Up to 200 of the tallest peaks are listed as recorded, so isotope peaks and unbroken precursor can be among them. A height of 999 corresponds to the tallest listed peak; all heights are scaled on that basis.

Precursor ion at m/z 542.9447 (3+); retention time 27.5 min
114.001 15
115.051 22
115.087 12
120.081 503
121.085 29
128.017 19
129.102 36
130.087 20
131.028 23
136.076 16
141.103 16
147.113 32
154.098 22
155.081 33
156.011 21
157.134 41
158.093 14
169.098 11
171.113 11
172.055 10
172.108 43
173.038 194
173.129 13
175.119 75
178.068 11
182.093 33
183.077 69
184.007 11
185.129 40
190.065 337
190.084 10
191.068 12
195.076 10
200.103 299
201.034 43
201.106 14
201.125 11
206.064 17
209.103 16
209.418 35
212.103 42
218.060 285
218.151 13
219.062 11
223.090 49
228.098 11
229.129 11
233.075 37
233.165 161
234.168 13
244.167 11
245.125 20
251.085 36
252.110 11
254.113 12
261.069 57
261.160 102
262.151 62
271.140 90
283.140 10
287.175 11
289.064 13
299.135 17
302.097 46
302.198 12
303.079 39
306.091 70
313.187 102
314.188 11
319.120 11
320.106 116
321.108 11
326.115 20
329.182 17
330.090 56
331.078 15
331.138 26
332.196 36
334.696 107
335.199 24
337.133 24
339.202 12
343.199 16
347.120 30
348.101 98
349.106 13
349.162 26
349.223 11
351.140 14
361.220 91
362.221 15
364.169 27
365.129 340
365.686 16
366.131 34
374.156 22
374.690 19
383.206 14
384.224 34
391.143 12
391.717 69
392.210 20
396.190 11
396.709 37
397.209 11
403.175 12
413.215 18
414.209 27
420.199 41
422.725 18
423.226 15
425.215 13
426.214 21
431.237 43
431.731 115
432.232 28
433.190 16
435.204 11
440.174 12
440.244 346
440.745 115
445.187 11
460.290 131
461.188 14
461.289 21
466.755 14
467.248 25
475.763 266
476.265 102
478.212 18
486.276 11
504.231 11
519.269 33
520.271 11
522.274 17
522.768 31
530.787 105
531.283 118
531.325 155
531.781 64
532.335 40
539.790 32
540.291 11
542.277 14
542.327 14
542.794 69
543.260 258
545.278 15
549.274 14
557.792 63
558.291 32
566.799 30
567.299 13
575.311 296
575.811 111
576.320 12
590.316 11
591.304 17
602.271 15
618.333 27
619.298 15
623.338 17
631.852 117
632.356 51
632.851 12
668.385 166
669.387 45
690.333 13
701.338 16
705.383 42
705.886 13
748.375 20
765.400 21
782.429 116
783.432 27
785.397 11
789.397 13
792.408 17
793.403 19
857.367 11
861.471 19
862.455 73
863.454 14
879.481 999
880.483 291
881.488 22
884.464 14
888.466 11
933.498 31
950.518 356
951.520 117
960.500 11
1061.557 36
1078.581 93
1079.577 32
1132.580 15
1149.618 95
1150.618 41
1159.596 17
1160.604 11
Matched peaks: 175.119 -> y1; 262.151 -> y2; 361.220 -> y3; 460.290 -> y4; 531.325 -> y5; 668.385 -> y6; 334.696 -> y6++; 782.429 -> y7; 391.717 -> y7++; 879.481 -> y8; 440.244 -> y8++; 950.518 -> y9; 475.763 -> y9++; 1078.581 -> y10; 539.790 -> y10++; 1149.618 -> y11; 575.311 -> y11++; 631.852 -> y12++; 705.383 -> y13++; 218.060 -> b2; 365.129 -> b3; 478.212 -> b4; 158.093 -> y1-NH3; 245.125 -> y2-NH3; 172.108 -> y3-H2O++; 765.400 -> y7-NH3; 383.206 -> y7-NH3++; 861.471 -> y8-H2O; 862.455 -> y8-NH3; 431.237 -> y8-H2O++; 431.731 -> y8-NH3++; 933.498 -> y9-NH3; 466.755 -> y9-H2O++; 467.248 -> y9-NH3++; 1061.557 -> y10-NH3; 530.787 -> y10-H2O++; 531.283 -> y10-NH3++; 1132.580 -> y11-NH3; 566.799 -> y11-NH3++; 623.338 -> y12-NH3++; 748.375 -> y14-NH3++; 201.034 -> b2-NH3; 347.120 -> b3-H2O; 348.101 -> b3-NH3; 461.188 -> b4-NH3; 190.065 -> a2; 337.133 -> a3; 141.103 -> int(AP-CO); 157.134 -> int(LA-CO); 169.098 -> int(AP); 171.113 -> int(AV); 185.129 -> int(LA); 200.103 -> int(AQ); 209.103 -> int(HA); 212.103 -> int(PN); 223.090 -> int(CF-CO); 233.165 -> int(FL-CO); 251.085 -> int(CF); 252.110 -> int(NH); 261.160 -> int(FL); 271.140 -> int(AQA); 283.140 -> int(APN); 313.187 -> int(LAQ); 332.196 -> int(FLA); 349.162 -> int(PNH); 364.169 -> int(CFL); 384.224 -> int(LAQA); 420.199 -> int(APNH); 435.204 -> int(CFLA); 519.269 -> int(PNHAV); 618.333 -> int(PNHAVV); 120.081 -> imm(F); 121.085 -> imm(F) iso1; 191.068 -> a2 iso1; 201.106 -> int(AQ) iso1; 219.062 -> b2 iso1; 234.168 -> int(FL-CO) iso1; 314.188 -> int(LAQ) iso1; 335.199 -> y6++ iso1; 349.106 -> b3-NH3 iso1; 362.221 -> y3 iso1; 366.131 -> b3 iso1; 432.232 -> y8-NH3++ iso1; 440.745 -> y8++ iso1; 461.289 -> y4 iso1; 476.265 -> y9++ iso1; 520.271 -> int(PNHAV) iso1; 531.781 -> y10-NH3++ iso1; 540.291 -> y10++ iso1; 567.299 -> y11-NH3++ iso1; 575.811 -> y11++ iso1; 632.356 -> y12++ iso1; 669.387 -> y6 iso1; 705.886 -> y13++ iso1; 783.432 -> y7 iso1; 863.454 -> y8-NH3 iso1; 880.483 -> y8 iso1; 881.488 -> y8 iso2; 951.520 -> y9 iso1; 1079.577 -> y10 iso1; 1150.618 -> y11 iso1
Candidate sequences: {"NCFLAQAPNHAVVSR": "99%"}
Modifications: none
Chemical formula: C70H111N23O20S
Calculated mass: 1625.8096 Da
Backbone bonds with an ion: 13 of 14
Order taken from the database: N1-C2

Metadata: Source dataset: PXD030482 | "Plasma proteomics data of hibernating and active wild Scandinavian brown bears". The sample was obtained from Ursus arctos arctos. The sample: material: blood plasma (EDTA); extract: 50K MWCO filter permeate. Enzymatic digestion was performed using trypsin. Fragmentation by HCD; spectra measured on Q Exactive HF.